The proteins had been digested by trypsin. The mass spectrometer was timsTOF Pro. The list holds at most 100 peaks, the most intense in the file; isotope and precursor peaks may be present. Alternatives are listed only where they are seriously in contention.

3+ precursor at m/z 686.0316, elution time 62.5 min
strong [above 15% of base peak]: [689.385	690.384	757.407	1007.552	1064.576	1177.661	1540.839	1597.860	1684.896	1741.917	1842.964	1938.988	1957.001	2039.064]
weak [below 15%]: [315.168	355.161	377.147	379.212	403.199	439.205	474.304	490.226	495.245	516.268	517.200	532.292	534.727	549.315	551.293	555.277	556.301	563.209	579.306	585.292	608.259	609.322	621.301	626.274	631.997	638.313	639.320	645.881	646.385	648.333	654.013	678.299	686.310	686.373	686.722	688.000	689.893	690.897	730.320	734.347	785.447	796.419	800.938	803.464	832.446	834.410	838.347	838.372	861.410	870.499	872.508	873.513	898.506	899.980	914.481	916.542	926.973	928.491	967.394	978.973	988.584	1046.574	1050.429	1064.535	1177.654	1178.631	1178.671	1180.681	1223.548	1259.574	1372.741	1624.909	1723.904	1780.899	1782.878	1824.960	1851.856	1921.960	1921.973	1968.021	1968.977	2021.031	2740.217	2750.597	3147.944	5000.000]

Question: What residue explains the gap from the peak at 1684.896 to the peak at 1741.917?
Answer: A difference of 57.021 is observed; it matches glycine (G), residue mass 57.021.

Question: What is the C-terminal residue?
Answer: Arginine (R).

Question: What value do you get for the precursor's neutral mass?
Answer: In daltons, 2055.073, from (m/z − 1.00728) × 3.

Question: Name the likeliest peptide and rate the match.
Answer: VNTGSGYSIIGHIAHFNLR
Reliability: secure

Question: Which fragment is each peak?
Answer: y4 at 549.32, y6 +AH at 757.41, y6++ at 379.21, y7 +I at 870.50, y8 +H at 1007.55, y9 +G at 1064.58, y10 +I at 1177.66, y11++ +I at 645.88, y12++ +S at 689.39, y13 +Y at 1540.84, y14 +G at 1597.86, y15 +S at 1684.90, y16 +G at 1741.92, y17 +T at 1842.96, y18 +N at 1957.00, b3 +VNT at 315.17, y4-NH3 at 532.29, y16-H2O at 1723.90, y17-H2O at 1824.96, y18-H2O at 1938.99, b4-NH3 at 355.16, b9-H2O at 861.41, b12-NH3++ at 585.29, y11++ M+1 at 646.39, y12++ M+1 at 689.89, y10 M+1 at 1178.67

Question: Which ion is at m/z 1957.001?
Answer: m/z 1957.001 is y18: the last 18 residues (NTGSGYSIIGHIAHFNLR), charge 1+.